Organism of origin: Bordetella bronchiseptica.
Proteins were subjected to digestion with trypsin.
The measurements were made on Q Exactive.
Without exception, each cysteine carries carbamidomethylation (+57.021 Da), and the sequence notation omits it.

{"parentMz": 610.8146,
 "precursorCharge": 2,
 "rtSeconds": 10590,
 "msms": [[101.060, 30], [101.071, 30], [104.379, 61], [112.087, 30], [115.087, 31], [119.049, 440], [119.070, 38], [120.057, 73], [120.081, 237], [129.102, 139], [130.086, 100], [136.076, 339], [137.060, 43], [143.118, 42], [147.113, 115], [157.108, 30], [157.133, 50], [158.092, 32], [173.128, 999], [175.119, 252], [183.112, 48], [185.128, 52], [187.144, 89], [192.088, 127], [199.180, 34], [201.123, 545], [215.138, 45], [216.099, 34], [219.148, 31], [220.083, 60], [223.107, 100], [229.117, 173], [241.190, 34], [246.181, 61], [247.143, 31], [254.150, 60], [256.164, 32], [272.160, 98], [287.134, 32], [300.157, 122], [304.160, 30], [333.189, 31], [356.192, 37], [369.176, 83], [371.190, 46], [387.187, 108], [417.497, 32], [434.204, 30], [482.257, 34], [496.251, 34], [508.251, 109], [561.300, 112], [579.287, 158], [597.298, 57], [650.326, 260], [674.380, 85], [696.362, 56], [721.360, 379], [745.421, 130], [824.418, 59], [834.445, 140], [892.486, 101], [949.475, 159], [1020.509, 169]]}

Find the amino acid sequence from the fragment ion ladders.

The precursor m/z of 610.8146 at charge 2+ translates to a neutral mass of 1219.615 Da.

With water plus a proton (19.018) as the starting point, the y ladder from the C-terminus reads:
y1 175.119: +156.101 = R
y2 304.160: +129.041 = E
y4 508.251: +204.091 = possibly F + G
y5 579.287: +71.036 = A
y6 650.326: +71.039 = A
y7 721.360: +71.034 = A
y8 834.445: +113.085 = L/I
y9 949.475: +115.030 = D
y10 1020.509: +71.034 = A
Remaining mass between the last y ion and MH+: 200.11 = possibly L/I + S, or T + V

b ions read from the N-terminal end; the starting point is a proton (1.007):
b2 201.123: +200.116 = possibly L/I + S, or T + V
b3 272.160: +71.037 = A
b4 387.187: +115.027 = D

These singly charged ions give only part of the sequence: [200.116]ADLAAA[204.091]ER. I and L are not distinguished.

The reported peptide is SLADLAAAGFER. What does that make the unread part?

Gap 200.116 -> SL (200.116)
Gap 204.091 -> GF (204.090)
The peptide's calculated mass is 1219.620 Da.

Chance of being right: 0.99
Labelled peaks:
112.09: immonium R-NH3
120.08: immonium F
157.11: y1-H2O
157.13: int(LA-CO)
158.09: y1-NH3
173.13: a2
175.12: y1
183.11: b2-H2O
185.13: int(LA)
201.12: b2
254.15: b3-H2O
256.16: int(LAA)
272.16: b3
287.13: y2-NH3
300.16: int(LAD)
304.16: y2
369.18: b4-H2O
371.19: int(ADLA)
387.19: b4
434.20: y3-NH3
482.26: b5-H2O
508.25: y4
579.29: y5
650.33: y6
721.36: y7
834.45: y8
949.48: y9
1020.51: y10
Likely co-fragmented peptide: IDVFAITSPTR (2+, m/z 610.34): b2 229.12, y5 561.30, y6 674.38, y7 745.42, y8 892.49